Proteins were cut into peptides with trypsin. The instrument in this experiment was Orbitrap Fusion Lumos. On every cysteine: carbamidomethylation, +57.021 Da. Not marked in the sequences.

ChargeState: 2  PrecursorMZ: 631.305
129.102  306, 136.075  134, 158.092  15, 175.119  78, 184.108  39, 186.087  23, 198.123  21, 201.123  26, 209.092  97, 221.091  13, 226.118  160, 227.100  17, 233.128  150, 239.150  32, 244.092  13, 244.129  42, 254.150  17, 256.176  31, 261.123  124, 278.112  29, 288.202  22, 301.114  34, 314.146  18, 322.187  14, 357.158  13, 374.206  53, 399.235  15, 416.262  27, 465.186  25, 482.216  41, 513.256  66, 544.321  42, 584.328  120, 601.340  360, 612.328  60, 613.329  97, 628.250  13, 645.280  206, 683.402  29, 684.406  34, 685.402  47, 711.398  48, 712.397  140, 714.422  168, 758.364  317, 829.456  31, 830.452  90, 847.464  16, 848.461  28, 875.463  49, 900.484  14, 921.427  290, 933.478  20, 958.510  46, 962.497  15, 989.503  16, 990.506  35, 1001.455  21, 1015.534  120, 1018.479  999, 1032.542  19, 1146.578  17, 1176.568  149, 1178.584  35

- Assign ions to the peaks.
  - 175.12: y(1) +R
- 322.19: y(2) +F
- 482.22: y(3) +C
- 645.28: y(4) +Y
- 758.36: y(5) +L
- 921.43: y(6) +Y
- 1018.48: y(7) +P
- 1146.58: y(8) +K
- 244.13: b(2) +DK
- 158.09: y(1)-NH3
- 465.19: y(3)-NH3
- 628.25: y(4)-NH3
- 1001.46: y(7)-NH3
- 226.12: b(2)-H2O
- 227.10: b(2)-NH3
- 233.13: internal-PY-CO
- 261.12: internal-PY
- 374.21: internal-PYL
- 136.08: imm Y

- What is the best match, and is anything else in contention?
  DKPYLYCFR
Match confidence: 99%
Not ruled out: none

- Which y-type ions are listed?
  y1, y2, y3, y4, y5, y6, y7 and y8.

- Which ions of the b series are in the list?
  b2.

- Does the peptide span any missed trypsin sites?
  No, none.